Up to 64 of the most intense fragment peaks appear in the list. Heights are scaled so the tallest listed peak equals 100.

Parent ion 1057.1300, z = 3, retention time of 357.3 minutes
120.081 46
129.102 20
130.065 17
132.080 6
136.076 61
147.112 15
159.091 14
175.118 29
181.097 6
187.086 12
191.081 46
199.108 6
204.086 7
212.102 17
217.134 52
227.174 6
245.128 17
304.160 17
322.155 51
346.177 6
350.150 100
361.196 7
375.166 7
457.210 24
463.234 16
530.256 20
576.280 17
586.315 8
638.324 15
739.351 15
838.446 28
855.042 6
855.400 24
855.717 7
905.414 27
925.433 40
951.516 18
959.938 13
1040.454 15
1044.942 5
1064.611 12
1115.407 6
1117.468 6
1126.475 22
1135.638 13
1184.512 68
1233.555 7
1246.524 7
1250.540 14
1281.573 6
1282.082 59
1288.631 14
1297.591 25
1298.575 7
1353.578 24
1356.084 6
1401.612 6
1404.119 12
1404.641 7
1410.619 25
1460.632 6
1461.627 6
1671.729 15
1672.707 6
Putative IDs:
1. YWLSQEEADKC[Carbamidomethyl]SPNYLGSDWYNTWR with an M+1 precursor, uncertain
2. YWLSQEEADKC[Carbamidomethyl]SPN[Deamidated]YLGSDWYNTWR, outside chance
Protein: Sperm microtubule inner protein 6 (SPMIP6, Q8NCR6)
Residues: 87-111
Taxon: Homo sapiens
Annotation (best match): 136.076 -> Imm-Y, 159.091 -> Imm-W, 175.118 -> y1, 212.102 -> internal-PN, 322.155 -> a2, 350.150 -> b2, 361.196 -> y2, 375.166 -> internal-PNY, 463.234 -> b3, 576.280 -> y4, 739.351 -> y5, 925.433 -> y6, 1040.454 -> y7, 1184.512 -> y9, 1233.555 -> b10-NH3, 1297.591 -> y10, 1353.578 -> y22 2+, 1401.612 -> y23-NH3 2+, 1671.729 -> y13

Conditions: Taxonomy: Homo sapiens. Proteins were subjected to digestion with trypsin. Peptide fragmentation: HCD.